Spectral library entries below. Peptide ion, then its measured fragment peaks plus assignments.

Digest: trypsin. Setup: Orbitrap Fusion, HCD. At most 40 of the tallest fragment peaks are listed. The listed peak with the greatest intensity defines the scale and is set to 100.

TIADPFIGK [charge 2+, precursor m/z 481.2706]
120.081 18 imm F
129.102 11 y1-H2O
130.086 4 y1-NH3
136.076 8
142.123 3
143.118 8
147.113 6 y1
156.077 6
157.134 3
169.134 4
172.072 3
173.128 6
175.119 6
183.149 3
187.108 3 y2-NH3
187.144 100 a2
197.128 3 b2-H2O
199.180 3
201.123 4
204.134 6 y2
207.113 4
215.139 15 b2
217.134 3 internal-PF-CO
235.118 3
245.128 8 internal-PF
284.124 3 internal-ADP
285.156 3
317.218 11 y3
358.212 4 internal-PFI
403.198 3
415.233 3 internal-PFIG
431.191 6 internal-ADPF
446.214 4
494.740 6
541.345 8
544.277 6
561.339 40 y5
676.363 4 y6
725.465 3
747.403 32 y7
Est. probability: 0.99

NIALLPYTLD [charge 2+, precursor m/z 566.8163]
120.081 32
129.102 13
134.045 8 y1
136.076 31 imm Y
147.113 7
155.118 8
159.113 7
173.384 9
173.393 8
183.112 8
185.128 9 internal-IA
187.144 29 internal-TL-CO
195.117 14
199.180 14
200.139 100 a2
215.139 20 internal-TL
228.134 56 b2
233.129 21 internal-PY-CO
247.129 36 y2
251.067 15
261.123 21 internal-PY
288.202 8
298.212 9 internal-IAL
299.172 60 b3
344.160 51 internal-PYT-H2O
362.171 34 internal-PYT
395.228 9 b4-NH3
412.255 75 b4
447.261 7
457.243 13
480.317 8
497.345 16 a5
508.314 11 b5-NH3
525.341 33 b5
590.279 20 y5-H2O
608.293 29 y5
622.393 8 b6
641.367 8
756.391 7
773.422 7
Est. probability: 0.99

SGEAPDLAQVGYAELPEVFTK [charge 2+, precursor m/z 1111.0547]
129.102 9 y1-H2O
145.061 7 b2
173.386 12
201.087 16 internal-EA
213.087 21 internal-PD
226.118 10
227.103 7 internal-PE
248.160 17 y2
258.108 8 internal-GEA
274.103 24 b3
284.124 8 internal-APD
298.175 9
326.171 32 internal-PDL
345.139 23 b4
395.229 30 y3
397.207 22 internal-APDL
414.234 8
494.296 18 y4
525.265 23 internal-PDLAQ
539.208 7 b6-H2O
624.334 14 internal-PDLAQV
642.310 13 a7
652.293 8 b7-H2O
670.304 18 b7
720.393 100 y6
741.343 19 b8
833.480 22 y7
869.395 15 b9
938.986 21 y17²⁺
962.519 16 y8
968.465 18 b10
1033.559 27 y9
1157.583 7
1196.618 15 y10
1253.641 78 y11
1352.708 31 y12
1463.738 12 y13-NH3
1480.765 21 y13
1551.799 20 y14
1877.965 9
Est. probability: 0.99

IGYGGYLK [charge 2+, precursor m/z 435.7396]
120.081 56
129.102 70 y1-H2O
130.086 34 y1-NH3
136.076 88 imm Y
143.118 52 a2
147.113 48 y1
157.134 22
171.113 31 b2
173.129 23
175.119 50
183.113 11
185.128 12
185.165 16
199.108 11
199.181 13
200.139 10
201.123 26
226.118 27
227.102 16
228.134 11
230.113 25
244.165 13
251.150 13
260.197 50 y2
261.158 11
278.113 28 internal-GYG
288.203 14
322.187 12
340.186 12
393.225 11
466.229 12
470.203 19
485.308 40
537.303 37 y5
576.313 11
583.287 11
659.384 11
700.365 29 y6
701.455 16
757.387 100 y7
Est. probability: 0.99